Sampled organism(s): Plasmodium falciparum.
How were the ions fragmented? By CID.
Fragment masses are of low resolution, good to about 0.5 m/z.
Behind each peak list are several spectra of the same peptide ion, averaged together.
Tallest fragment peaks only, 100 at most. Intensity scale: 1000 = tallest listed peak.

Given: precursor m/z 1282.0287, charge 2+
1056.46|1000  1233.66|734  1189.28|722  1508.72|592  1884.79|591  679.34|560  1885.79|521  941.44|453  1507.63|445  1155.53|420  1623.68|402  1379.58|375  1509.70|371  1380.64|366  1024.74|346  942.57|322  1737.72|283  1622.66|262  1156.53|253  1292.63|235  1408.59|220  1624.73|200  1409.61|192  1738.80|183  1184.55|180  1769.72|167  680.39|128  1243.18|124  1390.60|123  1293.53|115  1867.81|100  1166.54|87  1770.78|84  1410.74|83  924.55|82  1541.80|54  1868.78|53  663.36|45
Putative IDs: {"ADDLTYFNDESHVDFDQMNMR": "firm"}
Formula: C108H155N29O40S2
Intensity explained: 89%
Fragment ions: {"y5 or b6": 679.34, "y7": 941.44, "y7 iso1": 942.57, "y16 2+": 1024.74, "y8": 1056.46, "y9": 1155.53, "y9 iso1": 1156.53, "b10-H2O": 1166.54, "b10": 1184.55, "y19 2+": 1189.28, "y10": 1292.63, "y10 iso1": 1293.53, "y11": 1379.58, "y11 iso1": 1380.64, "b12-H2O": 1390.60, "b12": 1408.59, "b12 iso1": 1409.61, "b13": 1507.63, "y12": 1508.72, "y12 iso1": 1509.70, "b14": 1622.66, "y13": 1623.68, "y13 iso1": 1624.73, "y14": 1737.72, "y14 iso1": 1738.80, "b15": 1769.72, "b15 iso1": 1770.78, "b16-NH3 or y15-NH3": 1867.81, "y15": 1884.79, "y15 iso1": 1885.79}